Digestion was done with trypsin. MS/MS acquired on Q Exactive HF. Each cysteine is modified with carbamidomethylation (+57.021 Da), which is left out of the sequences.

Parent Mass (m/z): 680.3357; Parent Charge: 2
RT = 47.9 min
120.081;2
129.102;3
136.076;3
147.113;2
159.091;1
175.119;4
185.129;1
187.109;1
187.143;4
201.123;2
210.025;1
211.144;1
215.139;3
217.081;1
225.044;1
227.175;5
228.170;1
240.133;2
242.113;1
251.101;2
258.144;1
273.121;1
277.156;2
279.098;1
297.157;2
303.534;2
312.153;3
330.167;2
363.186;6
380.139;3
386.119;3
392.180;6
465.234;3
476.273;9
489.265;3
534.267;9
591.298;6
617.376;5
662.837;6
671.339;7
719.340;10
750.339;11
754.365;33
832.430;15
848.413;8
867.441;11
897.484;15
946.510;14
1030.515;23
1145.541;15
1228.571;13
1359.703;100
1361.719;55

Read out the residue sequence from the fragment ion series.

Precursor: m/z 680.3357; charge: 2+; neutral mass: 1358.657 Da.

The y ions, taken from the C-terminus, build up from water plus a proton (19.018):
y1 147.113: +128.095 = K
y3 363.186: +216.073 = a mass that would fit D + T, or E + S
y4 476.273: +113.087 = L/I
y5 591.298: +115.025 = D
y6 754.365: +163.067 = Y
y7 867.441: +113.076 = L/I
y8 1030.515: +163.074 = Y
y9 1145.541: +115.026 = D
From the last y ion to the intact peptide (MH+): 214.12 = a mass that would fit L/I + T

From the N-terminus, the b series, with one proton (1.007) as its origin:
b2 215.139: +214.132 = a mass that would fit L/I + T
b3 330.167: +115.028 = D

What the steps support is [214.132]DYLYDL[216.073]K; they leave the rest open. Each L may be isoleucine.

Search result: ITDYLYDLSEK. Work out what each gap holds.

214.132 Da is IT, whose residues add up to 214.132.
216.073 Da is SE, whose residues add up to 216.075.
Total: 1358.661 Da calculated, 1358.657 Da from the precursor.

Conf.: very high, 99%
Annotated peaks:
- 147.113: y1
- 363.186: y3
- 476.273: y4
- 591.298: y5
- 754.365: y6
- 867.441: y7
- 1030.515: y8
- 1145.541: y9
- 215.139: b2
- 330.167: b3
- 129.102: y1-H2O
- 258.144: y2-H2O
- 1228.571: y10-H2O
- 312.153: b3-H2O
- 187.143: a2
- 671.339: precursor-H2O++
- 392.180: internal DYL
- 136.076: Imm-Y